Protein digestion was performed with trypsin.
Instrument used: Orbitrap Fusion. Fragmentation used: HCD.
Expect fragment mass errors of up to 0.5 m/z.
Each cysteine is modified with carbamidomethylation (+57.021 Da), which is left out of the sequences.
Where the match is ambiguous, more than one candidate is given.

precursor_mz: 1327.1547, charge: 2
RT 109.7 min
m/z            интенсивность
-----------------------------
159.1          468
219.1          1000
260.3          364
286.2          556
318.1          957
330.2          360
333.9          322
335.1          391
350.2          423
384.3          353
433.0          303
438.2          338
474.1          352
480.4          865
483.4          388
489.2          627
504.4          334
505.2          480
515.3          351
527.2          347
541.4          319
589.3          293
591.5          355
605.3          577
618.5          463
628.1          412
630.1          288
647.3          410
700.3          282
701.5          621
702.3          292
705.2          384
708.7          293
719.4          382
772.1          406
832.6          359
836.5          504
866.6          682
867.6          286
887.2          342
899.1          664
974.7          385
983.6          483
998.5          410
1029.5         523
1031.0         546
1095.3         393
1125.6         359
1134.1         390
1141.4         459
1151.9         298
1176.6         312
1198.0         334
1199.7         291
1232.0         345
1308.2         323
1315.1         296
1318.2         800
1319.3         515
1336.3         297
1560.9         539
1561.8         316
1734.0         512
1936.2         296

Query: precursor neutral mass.
2652.295 Da, from (m/z − 1.00728) × 2.

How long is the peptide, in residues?
Number of residues: 25.

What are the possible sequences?
FAVWGGTMATAGDLVFYGTLDGYLK [99%]

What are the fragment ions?
b2 = 219.1, b3 = 318.1, y4 = 480.4, prec-H2O(2+) = 1318.2, y8 = 866.6, b7-H2O = 701.5, y14 = 1560.9, y9 = 1029.5, immonium W = 159.1, b6 = 618.5, b7 = 719.4, y2 = 260.3, b4 = 504.4, y14 M+1 = 1561.8, y10 = 1176.6, y6 = 708.7, b7-H2O M+1 = 702.3, y8 M+1 = 867.6